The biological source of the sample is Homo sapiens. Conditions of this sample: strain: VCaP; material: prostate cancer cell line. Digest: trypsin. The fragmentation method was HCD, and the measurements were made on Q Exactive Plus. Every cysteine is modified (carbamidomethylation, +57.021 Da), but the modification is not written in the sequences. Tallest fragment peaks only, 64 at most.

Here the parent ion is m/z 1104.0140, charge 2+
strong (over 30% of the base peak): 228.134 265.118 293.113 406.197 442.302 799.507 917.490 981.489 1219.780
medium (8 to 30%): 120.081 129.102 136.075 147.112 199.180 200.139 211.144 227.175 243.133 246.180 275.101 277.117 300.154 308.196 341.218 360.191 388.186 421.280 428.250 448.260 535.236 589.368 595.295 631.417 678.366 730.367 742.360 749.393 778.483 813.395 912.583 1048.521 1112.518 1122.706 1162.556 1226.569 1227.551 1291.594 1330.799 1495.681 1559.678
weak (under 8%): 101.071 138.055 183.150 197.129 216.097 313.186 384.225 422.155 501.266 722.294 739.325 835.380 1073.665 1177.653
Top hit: EYIIEGFENMPAAFM[+15.9949]GMLK
Probability: 98%
Modified residues: oxidation on M15
Monoisotopic mass: 2206.0149 Da
Intensity explained: 42%
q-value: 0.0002
Residues the ladder does not order: E1-Y2, I4-E8, P11-A12, G16-L18
Annotated peaks: 147.112 [y1 +K]; 448.260 [y4 +GML]; 595.295 [y5 +M[+15.9949]]; 742.360 [y6 +F]; 813.395 [y7 +A]; 981.489 [y9 +PA]; 1112.518 [y10 +M]; 1226.569 [y11 +N]; 293.113 [b2 +EY]; 406.197 [b3 +I]; 129.102 [y1-H2O]; 678.366 [y6-CH4SO]; 917.490 [y9-CH4SO]; 275.101 [b2-H2O]; 388.186 [b3-H2O]; 501.266 [b4-H2O]; 265.118 [a2]; 300.154 [internal-IEG]; 120.081 [Imm-F]; 136.075 [Imm-Y]